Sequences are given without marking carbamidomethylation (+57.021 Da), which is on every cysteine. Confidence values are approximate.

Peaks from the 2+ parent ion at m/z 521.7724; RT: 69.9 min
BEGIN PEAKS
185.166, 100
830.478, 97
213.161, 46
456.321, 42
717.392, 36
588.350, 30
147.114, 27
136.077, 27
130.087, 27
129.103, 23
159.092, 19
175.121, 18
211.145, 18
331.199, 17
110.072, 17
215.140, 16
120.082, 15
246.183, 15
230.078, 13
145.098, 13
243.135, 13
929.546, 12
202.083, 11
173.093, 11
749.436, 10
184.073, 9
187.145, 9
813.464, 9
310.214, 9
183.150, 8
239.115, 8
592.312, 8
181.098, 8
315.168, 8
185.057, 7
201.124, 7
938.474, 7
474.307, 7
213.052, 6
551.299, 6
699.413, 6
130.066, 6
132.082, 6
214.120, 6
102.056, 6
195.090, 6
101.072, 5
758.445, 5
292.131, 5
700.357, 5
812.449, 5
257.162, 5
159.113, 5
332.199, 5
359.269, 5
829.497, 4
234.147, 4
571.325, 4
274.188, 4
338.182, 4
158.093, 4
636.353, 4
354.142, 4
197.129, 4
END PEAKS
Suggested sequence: NDNGWPLVK, very strong, 99%
Mods: none | Elemental formula: C47H71N13O14 | Theoretical neutral mass: 1041.5243 Da | Error: +5.7 ppm | Source protein: Proline dehydrogenase (PUT1, A0A1D8PNH4)
Assigned peaks: 129.10 -> y1-H2O; 130.09 -> y1-NH3; 147.11 -> y1; 159.09 -> imm W; 202.08 -> a2; 213.05 -> b2-NH3; 230.08 -> b2; 246.18 -> y2; 359.27 -> y3; 456.32 -> y4; 813.46 -> y7
Probably co-isolated: LVLENSIVR [z=2] - 175.12 -> y1; 213.16 -> b2; 274.19 -> y2; 474.31 -> y4; 588.35 -> y5; 717.39 -> y6; 830.48 -> y7; 929.55 -> y8

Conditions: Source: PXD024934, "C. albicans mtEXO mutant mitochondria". In terms of species, the sample is from Candida albicans. Sample conditions: material: isolated mitochondria; extract: FASP trypsin digest. Digestion enzyme: trypsin. Acquired on LTQ Orbitrap Elite with HCD.